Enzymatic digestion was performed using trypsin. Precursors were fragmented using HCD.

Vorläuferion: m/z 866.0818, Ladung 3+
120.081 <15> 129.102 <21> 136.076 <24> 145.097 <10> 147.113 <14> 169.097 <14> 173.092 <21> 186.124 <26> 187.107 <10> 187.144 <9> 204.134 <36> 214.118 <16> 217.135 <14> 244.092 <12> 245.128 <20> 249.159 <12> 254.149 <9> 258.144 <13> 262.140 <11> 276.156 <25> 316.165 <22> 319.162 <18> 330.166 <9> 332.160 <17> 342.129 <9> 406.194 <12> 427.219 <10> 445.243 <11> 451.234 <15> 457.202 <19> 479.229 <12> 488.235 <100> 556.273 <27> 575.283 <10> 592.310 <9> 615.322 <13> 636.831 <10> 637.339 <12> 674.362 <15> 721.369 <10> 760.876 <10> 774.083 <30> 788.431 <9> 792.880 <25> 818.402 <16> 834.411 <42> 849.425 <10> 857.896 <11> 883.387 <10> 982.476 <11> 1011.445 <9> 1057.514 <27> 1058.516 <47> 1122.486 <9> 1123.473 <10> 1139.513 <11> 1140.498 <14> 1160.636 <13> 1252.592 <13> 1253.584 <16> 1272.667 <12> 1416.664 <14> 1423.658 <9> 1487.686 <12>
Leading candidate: NVDQVPTVELAANEEEQEIPDEK
Est. probability: 0.90
Modified residues: none
Chemical formula: C109H174N28O45
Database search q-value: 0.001
Observed mass: 2595.224 Da
Residues whose order the peaks leave open: N1-V2, D3-Q4, P6-E9, L10-I19, P20-D21
Assigned peaks: y1-H2O = 129.102 | y1 = 147.113 | a2 = 186.124 | b2 = 214.118 | y2-H2O = 258.144 | y2 = 276.156 | internal TVE = 330.166 | internal PDE = 342.129 | internal PTVE = 427.219 | b4 = 457.202 | y4 = 488.235 | b5 = 556.273 | b9 = 982.476